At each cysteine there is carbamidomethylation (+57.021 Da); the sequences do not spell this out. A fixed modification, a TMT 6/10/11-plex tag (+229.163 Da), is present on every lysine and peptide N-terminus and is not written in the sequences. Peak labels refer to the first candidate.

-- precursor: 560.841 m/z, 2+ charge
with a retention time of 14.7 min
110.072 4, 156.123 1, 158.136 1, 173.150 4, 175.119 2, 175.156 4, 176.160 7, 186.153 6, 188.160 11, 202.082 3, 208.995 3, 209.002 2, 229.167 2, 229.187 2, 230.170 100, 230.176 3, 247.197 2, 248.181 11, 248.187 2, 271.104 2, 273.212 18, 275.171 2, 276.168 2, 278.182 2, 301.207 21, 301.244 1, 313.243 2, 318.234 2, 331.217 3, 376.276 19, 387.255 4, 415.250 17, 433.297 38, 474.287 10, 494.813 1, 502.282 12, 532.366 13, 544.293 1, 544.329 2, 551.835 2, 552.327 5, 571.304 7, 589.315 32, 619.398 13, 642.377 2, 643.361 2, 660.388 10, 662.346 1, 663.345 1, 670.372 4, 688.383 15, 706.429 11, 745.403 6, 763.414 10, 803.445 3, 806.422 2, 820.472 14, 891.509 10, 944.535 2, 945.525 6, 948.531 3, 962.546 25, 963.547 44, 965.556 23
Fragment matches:
| m/z | ion |
|---|---|
| 376.276 | y1 |
| 433.297 | y2 |
| 532.366 | y3 |
| 619.398 | y4 |
| 706.429 | y5 |
| 820.472 | y6 |
| 301.207 | b1 |
| 415.250 | b2 |
| 502.282 | b3 |
| 589.315 | b4 |
| 688.383 | b5 |
| 745.403 | b6 |
| 803.445 | y6-NH3 |
| 571.304 | b4-H2O |
| 670.372 | b5-H2O |
| 273.212 | a1 |
| 387.255 | a2 |
| 474.287 | a3 |
| 660.388 | a5 |
| 551.835 | p-H2O(2+) |
| 552.327 | p-NH3(2+) |
| 202.082 | int(NS) |
| 230.170 | intact tag |
Peptide: ANSSVGK
Confidence: high, 99%
Modifications: only the fixed ones
Intensity explained: 63%
Backbone bonds with an ion: 6 of 6
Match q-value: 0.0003
Order not fixed by the main ion series: none

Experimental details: Source species: Homo sapiens. Conditions of this sample: run type: fraction series; material: cells; fraction: 5. The peptides result from digestion with trypsin. The peptide ions were fragmented by HCD; the mass spectrometer was Q Exactive HF.